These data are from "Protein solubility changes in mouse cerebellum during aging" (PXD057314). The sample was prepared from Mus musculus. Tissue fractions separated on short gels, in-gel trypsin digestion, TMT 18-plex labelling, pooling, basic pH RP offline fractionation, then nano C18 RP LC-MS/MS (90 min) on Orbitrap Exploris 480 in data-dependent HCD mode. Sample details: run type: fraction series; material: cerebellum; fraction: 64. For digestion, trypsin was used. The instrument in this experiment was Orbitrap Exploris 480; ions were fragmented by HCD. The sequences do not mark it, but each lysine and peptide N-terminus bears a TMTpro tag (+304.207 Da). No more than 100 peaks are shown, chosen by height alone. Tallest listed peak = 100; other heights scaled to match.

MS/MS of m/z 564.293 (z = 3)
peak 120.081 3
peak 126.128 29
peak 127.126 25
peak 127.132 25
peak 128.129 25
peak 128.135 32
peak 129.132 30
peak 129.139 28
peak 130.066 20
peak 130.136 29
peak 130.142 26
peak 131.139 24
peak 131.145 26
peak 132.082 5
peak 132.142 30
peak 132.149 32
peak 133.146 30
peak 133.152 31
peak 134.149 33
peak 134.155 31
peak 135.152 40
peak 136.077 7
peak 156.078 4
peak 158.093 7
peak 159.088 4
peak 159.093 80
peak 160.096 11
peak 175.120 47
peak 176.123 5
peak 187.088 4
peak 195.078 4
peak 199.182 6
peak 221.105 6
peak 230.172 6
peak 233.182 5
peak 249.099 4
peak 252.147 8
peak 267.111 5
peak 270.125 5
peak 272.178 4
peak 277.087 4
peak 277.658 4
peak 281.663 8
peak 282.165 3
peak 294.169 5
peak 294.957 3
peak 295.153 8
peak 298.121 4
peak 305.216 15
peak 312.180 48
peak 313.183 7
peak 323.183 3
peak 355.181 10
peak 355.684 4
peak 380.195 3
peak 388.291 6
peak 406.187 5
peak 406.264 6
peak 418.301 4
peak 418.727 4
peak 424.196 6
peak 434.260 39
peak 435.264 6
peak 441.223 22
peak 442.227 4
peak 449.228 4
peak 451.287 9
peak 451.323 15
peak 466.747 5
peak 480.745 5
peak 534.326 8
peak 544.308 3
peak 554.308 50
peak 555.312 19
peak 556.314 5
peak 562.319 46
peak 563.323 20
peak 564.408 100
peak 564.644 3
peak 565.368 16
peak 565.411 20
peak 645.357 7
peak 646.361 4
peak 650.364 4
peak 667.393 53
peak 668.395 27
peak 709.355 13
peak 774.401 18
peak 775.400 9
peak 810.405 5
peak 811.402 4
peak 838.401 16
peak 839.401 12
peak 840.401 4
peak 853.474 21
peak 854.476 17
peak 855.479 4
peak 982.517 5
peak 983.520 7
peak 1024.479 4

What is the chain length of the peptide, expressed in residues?
The peptide is 10 residues long.

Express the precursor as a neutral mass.
Evaluating 3 × (m/z − 1.00728) gives 1689.857 Da.

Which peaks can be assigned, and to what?
175.120 [y1 +R]; 312.180 [y2 +H]; 441.223 [y3 +E]; 554.308 [y4 +I]; 277.658 [y4^2]; 667.393 [y5 +L]; 853.474 [y6 +W]; 982.517 [y7 +E]; 434.260 [b1 +E]; 562.319 [b2 +Q]; 709.355 [b3 +M(ox)]; 838.401 [b4 +E]; 1024.479 [b5 +W]; 158.093 [y1-NH3]; 294.169 [y2-H2O]; 295.153 [y2-NH3]; 424.196 [y3-NH3]; 650.364 [y5-NH3]; 418.727 [y6-NH3^2]; 544.308 [b2-H2O]; 645.357 [b3-CH4SO]; 774.401 [b4-CH4SO]; 406.264 [a1]; 534.326 [a2]; 810.405 [a4]; 249.099 [internal EH-H2O]; 267.111 [internal EH]; 277.087 [internal M(ox)E]; 380.195 [internal IEH]; 159.093 [immonium W]; 305.216 [tag ion]; 126.128 [tag reporter]; 127.126 [tag reporter]; 127.132 [tag reporter]; 128.129 [tag reporter]; 128.135 [tag reporter]; 129.132 [tag reporter]; 129.139 [tag reporter]; 130.136 [tag reporter]; 130.142 [tag reporter]; 131.139 [tag reporter]; 131.145 [tag reporter]; 132.142 [tag reporter]; 132.149 [tag reporter]; 133.146 [tag reporter]; 133.152 [tag reporter]; 134.149 [tag reporter]; 134.155 [tag reporter]; 135.152 [tag reporter]; 160.096 [immonium W isotope]; 176.123 [y1 isotope]; 313.183 [y2 isotope]; 435.264 [b1 isotope]; 442.227 [y3 isotope]; 555.312 [y4 isotope]; 556.314 [y4 2nd isotope]; 563.323 [b2 isotope]; 646.361 [b3-CH4SO isotope]; 668.395 [y5 isotope]; 775.400 [b4-CH4SO isotope]; 811.402 [a4 isotope]; 839.401 [b4 isotope]; 840.401 [b4 2nd isotope]; 854.476 [y6 isotope]; 855.479 [y6 2nd isotope]

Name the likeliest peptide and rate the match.
EQM(ox)EWLIEHR (0.99)

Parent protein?
Cullin-5 (Cul5, Q9D5V5), residues 755 to 764.